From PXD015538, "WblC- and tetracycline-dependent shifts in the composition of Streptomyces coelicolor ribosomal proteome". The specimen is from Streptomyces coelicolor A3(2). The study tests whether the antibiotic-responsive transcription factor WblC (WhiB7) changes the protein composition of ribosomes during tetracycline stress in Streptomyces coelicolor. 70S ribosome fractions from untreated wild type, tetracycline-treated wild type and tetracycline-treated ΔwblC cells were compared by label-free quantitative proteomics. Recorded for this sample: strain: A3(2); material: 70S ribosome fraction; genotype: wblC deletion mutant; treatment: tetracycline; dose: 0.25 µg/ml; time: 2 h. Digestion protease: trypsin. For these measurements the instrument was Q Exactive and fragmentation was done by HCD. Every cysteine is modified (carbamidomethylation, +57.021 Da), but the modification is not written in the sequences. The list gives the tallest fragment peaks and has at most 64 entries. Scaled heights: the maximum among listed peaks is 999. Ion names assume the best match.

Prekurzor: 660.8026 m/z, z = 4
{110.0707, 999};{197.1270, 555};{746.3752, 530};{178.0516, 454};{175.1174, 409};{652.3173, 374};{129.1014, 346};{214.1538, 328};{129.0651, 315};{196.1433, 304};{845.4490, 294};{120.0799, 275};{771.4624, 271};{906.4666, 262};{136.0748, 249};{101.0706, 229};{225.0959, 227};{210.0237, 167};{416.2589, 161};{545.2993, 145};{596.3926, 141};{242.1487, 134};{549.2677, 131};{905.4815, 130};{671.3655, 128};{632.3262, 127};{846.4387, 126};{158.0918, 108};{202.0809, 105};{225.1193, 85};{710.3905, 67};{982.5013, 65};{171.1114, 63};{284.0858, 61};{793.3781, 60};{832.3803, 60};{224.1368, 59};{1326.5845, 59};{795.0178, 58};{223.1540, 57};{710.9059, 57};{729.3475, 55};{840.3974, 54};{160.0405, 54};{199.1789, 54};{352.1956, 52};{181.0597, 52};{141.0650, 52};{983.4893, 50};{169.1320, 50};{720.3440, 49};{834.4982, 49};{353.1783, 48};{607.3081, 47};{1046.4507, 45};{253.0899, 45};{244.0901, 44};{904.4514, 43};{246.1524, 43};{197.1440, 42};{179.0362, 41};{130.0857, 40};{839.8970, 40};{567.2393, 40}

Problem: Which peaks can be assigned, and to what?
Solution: 110.0707 imm. H; 746.3752 y6; 175.1174 y1; 214.1538 a2; 129.0651 int GA; 845.4490 y7; 136.0748 imm. Y; 101.0706 a1; 225.0959 int SH; 416.2589 y3; 545.2993 y4; 242.1487 b2; 549.2677 y9^2+; 632.3262 y5; 158.0918 y1-17; 202.0809 int SN; 225.1193 b2-17; 982.5013 y8; 832.3803 y14^2+; 224.1368 b2-18; 1326.5845 y11; 729.3475 y6-17; 352.1956 b3-18; 720.3440 y12^2+; 353.1783 b3-17; 1046.4507 b10-18; 253.0899 int DH; 244.0901 int QD

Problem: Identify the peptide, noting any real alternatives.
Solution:
- QIQDGASNYSHINDDHVNSEIQR [99%]

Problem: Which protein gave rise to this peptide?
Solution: BldKB, putative ABC transport system lipoprotein (bldKB, Q93IU2), residues 513 to 535.

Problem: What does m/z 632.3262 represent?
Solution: At m/z 632.3262: y5, corresponding to the last 5 residues (SEIQR), charge 1+.

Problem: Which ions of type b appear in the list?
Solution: b2.